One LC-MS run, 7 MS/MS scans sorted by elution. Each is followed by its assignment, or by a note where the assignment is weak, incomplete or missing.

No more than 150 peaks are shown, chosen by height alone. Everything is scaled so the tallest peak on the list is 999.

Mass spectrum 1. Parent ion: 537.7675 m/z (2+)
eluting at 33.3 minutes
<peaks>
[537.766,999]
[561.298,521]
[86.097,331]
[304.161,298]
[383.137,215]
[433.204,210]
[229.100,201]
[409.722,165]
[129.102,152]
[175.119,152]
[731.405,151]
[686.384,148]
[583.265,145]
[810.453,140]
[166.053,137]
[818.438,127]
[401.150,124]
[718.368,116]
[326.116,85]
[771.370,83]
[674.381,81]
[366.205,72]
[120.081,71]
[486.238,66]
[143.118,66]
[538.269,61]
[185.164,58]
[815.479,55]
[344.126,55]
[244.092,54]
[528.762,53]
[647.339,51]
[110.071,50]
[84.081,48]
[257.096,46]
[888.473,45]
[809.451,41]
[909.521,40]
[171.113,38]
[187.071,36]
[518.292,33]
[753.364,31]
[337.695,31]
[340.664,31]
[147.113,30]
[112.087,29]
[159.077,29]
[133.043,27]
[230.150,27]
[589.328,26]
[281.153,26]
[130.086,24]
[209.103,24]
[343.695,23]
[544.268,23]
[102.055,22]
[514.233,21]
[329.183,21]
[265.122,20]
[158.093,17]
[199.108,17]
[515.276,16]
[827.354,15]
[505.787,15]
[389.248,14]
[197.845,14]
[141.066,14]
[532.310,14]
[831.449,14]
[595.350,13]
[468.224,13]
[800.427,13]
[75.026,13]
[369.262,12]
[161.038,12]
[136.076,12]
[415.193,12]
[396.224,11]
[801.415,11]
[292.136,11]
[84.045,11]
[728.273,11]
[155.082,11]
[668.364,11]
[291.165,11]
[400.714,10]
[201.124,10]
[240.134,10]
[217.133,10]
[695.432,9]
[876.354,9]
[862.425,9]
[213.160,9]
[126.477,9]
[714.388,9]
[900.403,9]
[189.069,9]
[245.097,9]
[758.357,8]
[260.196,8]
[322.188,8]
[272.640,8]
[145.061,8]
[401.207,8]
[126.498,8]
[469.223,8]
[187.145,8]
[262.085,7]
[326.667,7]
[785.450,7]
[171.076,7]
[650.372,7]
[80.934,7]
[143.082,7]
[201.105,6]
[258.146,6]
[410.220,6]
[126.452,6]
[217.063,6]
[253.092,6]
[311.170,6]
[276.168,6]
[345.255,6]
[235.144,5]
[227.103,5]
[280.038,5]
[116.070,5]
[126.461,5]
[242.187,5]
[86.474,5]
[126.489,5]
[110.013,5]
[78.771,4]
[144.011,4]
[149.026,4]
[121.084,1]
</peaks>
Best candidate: C[Pyro-carbamidomethyl]LSGIKEER
Probability correct: 0.75
Interpreted peaks: 84.045 is immonium E-18, 84.081 is immonium K-17, 86.097 is immonium L/I, 102.055 is immonium E, 112.087 is immonium R-17, 143.118 is int. GI-28, 145.061 is int. SG, 158.093 is y1-17, 171.113 is int. GI, 175.119 is y1, 201.124 is int. LS, 229.100 is a2, 230.150 is int. KE-28, 240.134 is int. KE-18, 242.187 is int. IK, 257.096 is b2, 258.146 is int. KE, 272.640 is y4-17(2+), 281.153 is y4(2+), 304.161 is y2, 326.116 is b3-18, 329.183 is y5-17(2+), 337.695 is y5(2+), 344.126 is b3, 366.205 is y6(2+), 383.137 is b4-18, 400.714 is y7-18(2+), 401.150 is b4, 401.207 is y7-17(2+), 409.722 is y7(2+), 410.220 is y7(2+) isotope, 415.193 is y3-18, 433.204 is y3, 486.238 is a5, 514.233 is b5, 528.762 is p-18(2+), 537.766 is p(2+), 538.269 is p(2+) isotope, 544.268 is y4-17, 561.298 is y4, 674.381 is y5, 731.405 is y6, 753.364 is b7-18, 771.370 is b7, 800.427 is y7-18, 801.415 is y7-17, 818.438 is y7

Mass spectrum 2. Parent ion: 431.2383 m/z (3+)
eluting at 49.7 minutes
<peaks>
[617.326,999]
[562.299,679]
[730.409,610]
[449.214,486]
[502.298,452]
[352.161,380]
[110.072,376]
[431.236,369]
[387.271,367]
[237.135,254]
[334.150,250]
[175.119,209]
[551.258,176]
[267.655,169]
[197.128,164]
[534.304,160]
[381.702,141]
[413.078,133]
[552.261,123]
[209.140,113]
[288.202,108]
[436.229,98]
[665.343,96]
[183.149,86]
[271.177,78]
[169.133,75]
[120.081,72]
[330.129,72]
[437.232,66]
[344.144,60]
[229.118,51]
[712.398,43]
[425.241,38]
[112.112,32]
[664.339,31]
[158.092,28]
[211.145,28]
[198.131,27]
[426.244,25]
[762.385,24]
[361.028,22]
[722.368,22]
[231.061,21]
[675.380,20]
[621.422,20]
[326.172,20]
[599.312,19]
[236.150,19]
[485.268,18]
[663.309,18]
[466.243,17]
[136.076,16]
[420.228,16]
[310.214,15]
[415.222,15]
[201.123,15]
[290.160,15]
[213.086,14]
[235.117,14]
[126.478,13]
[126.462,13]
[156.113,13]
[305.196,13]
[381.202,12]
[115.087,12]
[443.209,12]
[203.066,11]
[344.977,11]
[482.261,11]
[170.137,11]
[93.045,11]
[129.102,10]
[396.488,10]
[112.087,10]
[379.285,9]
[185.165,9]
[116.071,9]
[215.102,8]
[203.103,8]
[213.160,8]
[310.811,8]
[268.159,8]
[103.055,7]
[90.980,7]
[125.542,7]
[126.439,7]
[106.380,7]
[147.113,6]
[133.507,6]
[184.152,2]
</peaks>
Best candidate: HVDPIIDDVIR
Probability correct: 0.99
Bonds covered: 9 of 10
Interpreted peaks: 110.072 is immonium H, 112.087 is immonium R-17, 158.092 is y1-17, 175.119 is y1, 183.149 is int. PI-28, 184.152 is int. PI-28 isotope, 185.165 is int. VI-28, 201.123 is int. ID-28, 203.066 is int. DD-28, 209.140 is a2, 211.145 is int. PI, 213.086 is int. DP, 213.160 is int. VI, 215.102 is int. VD, 229.118 is int. ID, 231.061 is int. DD, 237.135 is b2, 271.177 is y2-17, 288.202 is y2, 326.172 is int. DPI, 330.129 is int. DDV, 334.150 is b3-18, 344.144 is int. IDD, 352.161 is b3, 387.271 is y3, 425.241 is int. VDPI, 431.236 is p(3+), 449.214 is b4, 485.268 is y4-17, 502.298 is y4, 534.304 is a5, 562.299 is b5, 599.312 is y5-18, 617.326 is y5, 675.380 is b6, 712.398 is y6-18, 730.409 is y6

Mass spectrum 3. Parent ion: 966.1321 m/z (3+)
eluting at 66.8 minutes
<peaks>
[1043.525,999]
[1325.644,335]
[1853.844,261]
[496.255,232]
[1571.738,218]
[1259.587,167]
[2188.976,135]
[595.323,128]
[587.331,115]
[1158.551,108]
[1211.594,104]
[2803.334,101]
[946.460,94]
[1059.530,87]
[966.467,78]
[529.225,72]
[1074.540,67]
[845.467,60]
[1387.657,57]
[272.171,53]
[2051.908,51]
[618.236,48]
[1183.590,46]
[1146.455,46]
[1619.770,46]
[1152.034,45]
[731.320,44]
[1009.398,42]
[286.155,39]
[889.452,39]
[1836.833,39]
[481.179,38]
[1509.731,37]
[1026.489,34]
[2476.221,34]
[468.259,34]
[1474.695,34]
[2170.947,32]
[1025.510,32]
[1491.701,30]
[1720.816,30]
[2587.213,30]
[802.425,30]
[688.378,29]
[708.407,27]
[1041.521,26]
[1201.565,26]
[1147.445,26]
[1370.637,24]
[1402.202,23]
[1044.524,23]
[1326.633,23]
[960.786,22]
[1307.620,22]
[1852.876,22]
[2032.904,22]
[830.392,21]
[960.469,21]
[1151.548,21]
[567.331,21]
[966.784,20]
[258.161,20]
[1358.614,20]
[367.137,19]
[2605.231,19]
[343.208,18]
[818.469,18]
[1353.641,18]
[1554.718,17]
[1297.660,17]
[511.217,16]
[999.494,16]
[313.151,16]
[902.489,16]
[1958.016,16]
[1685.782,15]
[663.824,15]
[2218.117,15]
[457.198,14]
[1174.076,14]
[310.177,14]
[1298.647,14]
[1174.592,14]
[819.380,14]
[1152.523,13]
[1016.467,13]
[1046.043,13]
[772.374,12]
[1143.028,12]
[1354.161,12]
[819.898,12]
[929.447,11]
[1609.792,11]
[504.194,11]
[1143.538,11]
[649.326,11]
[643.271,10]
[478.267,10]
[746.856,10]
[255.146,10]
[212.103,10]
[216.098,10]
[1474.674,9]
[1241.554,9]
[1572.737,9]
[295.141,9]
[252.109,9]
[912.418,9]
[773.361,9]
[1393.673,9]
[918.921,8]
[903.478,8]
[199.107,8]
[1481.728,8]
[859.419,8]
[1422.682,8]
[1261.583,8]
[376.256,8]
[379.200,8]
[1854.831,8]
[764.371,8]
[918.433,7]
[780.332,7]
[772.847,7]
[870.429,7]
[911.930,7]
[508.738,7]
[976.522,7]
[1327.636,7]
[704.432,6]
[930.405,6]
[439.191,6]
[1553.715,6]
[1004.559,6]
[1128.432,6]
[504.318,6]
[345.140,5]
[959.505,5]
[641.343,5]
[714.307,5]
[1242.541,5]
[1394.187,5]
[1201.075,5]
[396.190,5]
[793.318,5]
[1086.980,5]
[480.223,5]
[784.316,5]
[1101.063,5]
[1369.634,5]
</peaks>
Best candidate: [Glu->pyro-Glu]-EVVWVIHGGDHNPSQTDPGSNTPFAPR
Probability correct: 0.75
Interpreted peaks: 199.107 is int. TP, 212.103 is int. NP, 216.098 is int. SQ, 252.109 is int. HN, 255.146 is y2-17, 258.161 is int. VW-28, 272.171 is y2, 286.155 is int. VW, 295.141 is int. PSQ-18, 310.177 is b3, 313.151 is int. PSQ, 343.208 is y3, 345.140 is int. QTD, 367.137 is int. DHN, 468.259 is a4, 496.255 is b4, 529.225 is int. PSQTD, 567.331 is a5, 587.331 is y5, 595.323 is b5, 688.378 is y6, 708.407 is b6, 746.856 is b14-17(2+), 802.425 is y7, 819.380 is b15(2+), 845.467 is b7, 889.452 is y8, 902.489 is b8, 911.930 is y17(2+), 918.433 is b17-18(2+), 918.921 is b17-17(2+), 929.447 is y9-17, 946.460 is y9, 959.505 is b9, 960.469 is p-17(3+), 1025.510 is y10-18, 1026.489 is y10-17, 1043.525 is y10, 1044.524 is y10 isotope, 1074.540 is b10, 1143.028 is y22-17(2+), 1143.538 is y22-17(2+) isotope, 1151.548 is y22(2+), 1158.551 is y11, 1201.075 is y23(2+), 1211.594 is b11, 1259.587 is y12, 1307.620 is b12-18, 1325.644 is b12, 1369.634 is y13-18, 1370.637 is y13-17, 1387.657 is y13, 1422.682 is b13, 1474.695 is y14, 1481.728 is a14, 1491.701 is b14-18, 1509.731 is b14, 1553.715 is y15-18, 1554.718 is y15-17, 1571.738 is y15, 1572.737 is y15 isotope, 1619.770 is b15-18, 1685.782 is y16, 1720.816 is b16-18, 1836.833 is b17-17, 1853.844 is b17, 2051.908 is y20, 2170.947 is y21-18, 2188.976 is y21, 2587.213 is y24

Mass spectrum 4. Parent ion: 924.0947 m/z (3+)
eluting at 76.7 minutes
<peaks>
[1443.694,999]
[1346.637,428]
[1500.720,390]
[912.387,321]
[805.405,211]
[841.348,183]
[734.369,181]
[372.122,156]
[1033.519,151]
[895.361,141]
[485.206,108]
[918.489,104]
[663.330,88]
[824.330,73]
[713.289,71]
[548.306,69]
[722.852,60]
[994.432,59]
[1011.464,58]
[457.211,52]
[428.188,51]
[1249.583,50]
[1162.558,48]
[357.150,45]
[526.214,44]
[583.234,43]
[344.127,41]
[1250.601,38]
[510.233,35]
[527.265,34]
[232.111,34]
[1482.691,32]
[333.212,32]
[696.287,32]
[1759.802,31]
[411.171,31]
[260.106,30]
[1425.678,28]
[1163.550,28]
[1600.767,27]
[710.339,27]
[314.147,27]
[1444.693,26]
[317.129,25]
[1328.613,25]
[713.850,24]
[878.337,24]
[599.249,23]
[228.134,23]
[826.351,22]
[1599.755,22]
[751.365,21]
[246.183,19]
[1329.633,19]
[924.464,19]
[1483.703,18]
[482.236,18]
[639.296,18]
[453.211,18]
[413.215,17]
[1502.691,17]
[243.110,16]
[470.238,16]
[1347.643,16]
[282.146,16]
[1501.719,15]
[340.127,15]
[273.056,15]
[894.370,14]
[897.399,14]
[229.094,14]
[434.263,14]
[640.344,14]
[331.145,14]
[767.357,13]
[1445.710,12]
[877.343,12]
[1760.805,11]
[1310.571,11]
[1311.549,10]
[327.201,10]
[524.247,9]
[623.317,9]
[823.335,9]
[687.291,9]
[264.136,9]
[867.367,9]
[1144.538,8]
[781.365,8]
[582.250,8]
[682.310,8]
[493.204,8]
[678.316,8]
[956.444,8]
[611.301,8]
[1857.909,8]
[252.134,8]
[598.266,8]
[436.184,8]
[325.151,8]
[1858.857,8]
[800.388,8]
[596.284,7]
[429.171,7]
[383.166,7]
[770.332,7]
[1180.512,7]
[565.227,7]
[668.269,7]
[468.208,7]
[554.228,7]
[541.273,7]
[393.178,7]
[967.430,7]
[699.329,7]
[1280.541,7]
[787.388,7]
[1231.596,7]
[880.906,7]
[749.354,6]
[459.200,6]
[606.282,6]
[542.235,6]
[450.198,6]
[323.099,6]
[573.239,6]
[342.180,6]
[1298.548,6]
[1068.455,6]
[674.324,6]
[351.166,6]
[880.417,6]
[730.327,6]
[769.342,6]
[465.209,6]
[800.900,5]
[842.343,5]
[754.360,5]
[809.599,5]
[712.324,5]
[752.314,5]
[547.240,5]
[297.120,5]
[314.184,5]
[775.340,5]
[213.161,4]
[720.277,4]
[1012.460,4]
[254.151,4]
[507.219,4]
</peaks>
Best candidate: C[Pyro-carbamidomethyl]EVINNQAVC[Carbamidomethyl]VGPPSEDLAADNTSVK
Probability correct: 0.75
Interpreted peaks: 213.161 is int. VI, 228.134 is int. IN, 229.094 is int. NN, 232.111 is int. VC[Carbamidomethyl]-28, 243.110 is int. NQ, 246.183 is y2, 252.134 is int. GPP, 254.151 is int. VGP, 260.106 is int. VC[Carbamidomethyl], 264.136 is int. PPS-18, 273.056 is b2, 282.146 is int. PPS, 314.147 is int. NQA, 317.129 is int. C[Carbamidomethyl]VG, 327.201 is int. VIN, 331.145 is int. AVC[Carbamidomethyl], 333.212 is y3, 342.180 is int. INN, 344.127 is a3, 357.150 is int. NNQ, 372.122 is b3, 413.215 is int. NQAV, 428.188 is int. NNQA, 434.263 is y4, 457.211 is a4, 459.200 is int. QAVC[Carbamidomethyl], 470.238 is int. INNQ, 485.206 is b4, 526.214 is int. PPSED, 548.306 is y5, 599.249 is b5, 639.296 is int. PPSEDL, 663.330 is y6, 713.289 is b6, 713.850 is y14-17(2+), 734.369 is y7, 787.388 is y8-18, 800.388 is y16(2+), 805.405 is y8, 823.335 is b7-18, 824.330 is b7-17, 841.348 is b7, 880.417 is y17(2+), 894.370 is b8-18, 895.361 is b8-17, 912.387 is b8, 918.489 is y9, 956.444 is y19-18(2+), 994.432 is b9-17, 1011.464 is b9, 1012.460 is b9 isotope, 1033.519 is y10, 1144.538 is y11-18, 1162.558 is y11, 1231.596 is y12-18, 1249.583 is y12, 1310.571 is b12-17, 1328.613 is y13-18, 1329.633 is y13-17, 1346.637 is y13, 1347.643 is y13 isotope, 1425.678 is y14-18, 1443.694 is y14, 1444.693 is y14 isotope, 1482.691 is y15-18, 1483.703 is y15-18 isotope, 1500.720 is y15, 1501.719 is y15 isotope, 1759.802 is y17, 1760.805 is y17 isotope, 1858.857 is y18

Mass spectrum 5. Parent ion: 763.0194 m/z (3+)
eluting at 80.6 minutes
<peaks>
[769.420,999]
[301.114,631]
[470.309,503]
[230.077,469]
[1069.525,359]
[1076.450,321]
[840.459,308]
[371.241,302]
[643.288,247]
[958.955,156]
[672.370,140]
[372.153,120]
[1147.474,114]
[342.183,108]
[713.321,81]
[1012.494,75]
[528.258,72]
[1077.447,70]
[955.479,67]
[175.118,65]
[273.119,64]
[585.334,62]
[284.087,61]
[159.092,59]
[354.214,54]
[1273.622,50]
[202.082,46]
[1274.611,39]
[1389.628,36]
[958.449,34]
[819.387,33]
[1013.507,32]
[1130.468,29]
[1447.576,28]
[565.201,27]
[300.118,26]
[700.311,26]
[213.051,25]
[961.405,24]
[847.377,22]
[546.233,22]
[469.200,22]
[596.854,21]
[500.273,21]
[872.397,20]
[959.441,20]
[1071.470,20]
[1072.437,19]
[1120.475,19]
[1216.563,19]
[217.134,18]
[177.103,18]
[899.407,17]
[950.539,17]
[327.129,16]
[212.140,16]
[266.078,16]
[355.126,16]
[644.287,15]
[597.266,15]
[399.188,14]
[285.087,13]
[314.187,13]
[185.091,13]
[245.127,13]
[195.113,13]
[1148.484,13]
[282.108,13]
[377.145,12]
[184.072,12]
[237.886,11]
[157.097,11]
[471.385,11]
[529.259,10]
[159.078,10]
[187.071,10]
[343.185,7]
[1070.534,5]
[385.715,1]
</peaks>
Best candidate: NDAAPPFWN[Deamidated]GFGGDAPSDVPVR
Probability correct: 0.99
Bonds covered: 18 of 21
Interpreted peaks: 157.097 is int. PS-28, 159.078 is int. DA-28, 159.092 is immonium W, 175.118 is y1, 185.091 is int. PS, 187.071 is int. DA, 195.113 is int. PP, 202.082 is a2, 213.051 is b2-17, 217.134 is int. PF-28, 230.077 is b2, 245.127 is int. PF, 273.119 is a3, 282.108 is int. PSD-18, 284.087 is b3-17, 285.087 is b3-17 isotope, 300.118 is int. PSD, 301.114 is b3, 342.183 is int. PPF, 343.185 is int. PPF isotope, 354.214 is y3-17, 355.126 is b4-17, 371.241 is y3, 372.153 is b4, 377.145 is int. N[Deamidated]GFG, 399.188 is int. PSDV, 469.200 is b5, 470.309 is y4, 528.258 is int. PPFW, 529.259 is int. PPFW isotope, 546.233 is int. PFWN[Deamidated], 585.334 is y5, 643.288 is int. PPFWN[Deamidated], 644.287 is int. PPFWN[Deamidated] isotope, 672.370 is y6, 700.311 is int. PPFWN[Deamidated]G, 713.321 is b7, 769.420 is y7, 840.459 is y8, 899.407 is b8, 955.479 is y9, 958.449 is y18(2+), 1012.494 is y10, 1069.525 is y11, 1070.534 is y11 isotope, 1071.470 is b10, 1273.622 is y13, 1447.576 is b14

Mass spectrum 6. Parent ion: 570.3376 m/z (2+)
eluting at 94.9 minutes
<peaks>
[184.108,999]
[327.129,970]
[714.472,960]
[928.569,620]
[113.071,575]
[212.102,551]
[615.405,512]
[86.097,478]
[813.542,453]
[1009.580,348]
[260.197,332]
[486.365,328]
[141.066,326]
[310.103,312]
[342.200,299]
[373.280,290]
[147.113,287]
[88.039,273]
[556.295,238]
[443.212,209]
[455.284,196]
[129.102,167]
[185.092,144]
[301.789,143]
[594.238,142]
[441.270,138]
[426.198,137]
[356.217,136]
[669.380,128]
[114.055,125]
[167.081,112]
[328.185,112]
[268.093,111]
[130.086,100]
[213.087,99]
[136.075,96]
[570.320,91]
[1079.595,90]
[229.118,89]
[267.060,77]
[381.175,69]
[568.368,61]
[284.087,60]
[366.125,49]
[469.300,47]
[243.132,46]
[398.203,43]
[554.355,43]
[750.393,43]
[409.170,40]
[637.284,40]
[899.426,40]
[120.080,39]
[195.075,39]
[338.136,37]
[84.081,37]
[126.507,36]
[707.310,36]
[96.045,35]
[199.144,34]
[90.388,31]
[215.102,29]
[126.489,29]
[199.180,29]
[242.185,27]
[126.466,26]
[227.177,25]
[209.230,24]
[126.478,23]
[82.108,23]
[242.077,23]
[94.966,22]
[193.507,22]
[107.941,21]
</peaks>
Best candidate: [Delta:H(2)C(2)]-NADVVELLLK
Probability correct: 0.55
Interpreted peaks: 84.081 is immonium K-17, 86.097 is immonium L/I, 88.039 is immonium D, 113.071 is a1, 129.102 is y1-18, 130.086 is y1-17, 141.066 is b1, 147.113 is y1, 184.108 is a2, 195.075 is b2-17, 199.144 is int. VV, 199.180 is int. LL-28, 212.102 is b2, 215.102 is int. DV, 227.177 is int. LL, 229.118 is int. VE, 242.185 is y2-18, 243.132 is int. EL, 260.197 is y2, 310.103 is b3-17, 327.129 is b3, 328.185 is int. VVE, 342.200 is int. VEL, 356.217 is int. ELL, 373.280 is y3, 398.203 is a4, 409.170 is b4-17, 426.198 is b4, 441.270 is int. VVEL, 443.212 is int. DVVE, 455.284 is int. VELL, 469.300 is int. ELLL, 486.365 is y4, 615.405 is y5, 637.284 is b6-17, 714.472 is y6, 813.542 is y7, 928.569 is y8

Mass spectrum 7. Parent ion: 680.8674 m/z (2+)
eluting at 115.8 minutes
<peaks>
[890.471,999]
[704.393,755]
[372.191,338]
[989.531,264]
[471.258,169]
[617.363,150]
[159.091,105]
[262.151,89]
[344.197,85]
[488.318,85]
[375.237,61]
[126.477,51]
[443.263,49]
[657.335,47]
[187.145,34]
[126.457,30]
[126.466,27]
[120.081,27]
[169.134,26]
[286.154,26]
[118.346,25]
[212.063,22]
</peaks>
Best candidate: [Glu->pyro-Glu]-EFIVWSEIISR
Probability correct: 0.75
Interpreted peaks: 120.081 is immonium F, 159.091 is immonium W, 262.151 is y2, 286.154 is int. VW, 344.197 is a3, 372.191 is b3, 375.237 is y3, 443.263 is a4, 471.258 is b4, 488.318 is y4, 617.363 is y5, 657.335 is b5, 704.393 is y6, 890.471 is y7, 989.531 is y8

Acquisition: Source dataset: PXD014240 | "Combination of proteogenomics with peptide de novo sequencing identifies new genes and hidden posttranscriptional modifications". This one is from Sordaria macrospora. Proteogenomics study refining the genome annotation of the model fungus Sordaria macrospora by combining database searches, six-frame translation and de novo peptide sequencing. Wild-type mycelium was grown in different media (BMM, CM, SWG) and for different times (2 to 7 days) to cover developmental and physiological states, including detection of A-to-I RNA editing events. Experimental condition: strain: R19027 (wild type); genotype: wild type; genome: PRJNA391581; material: mycelium; time: 7 days; medium: BMM liquid medium; method: trypsin digestion, pH 8. Protease: trypsin.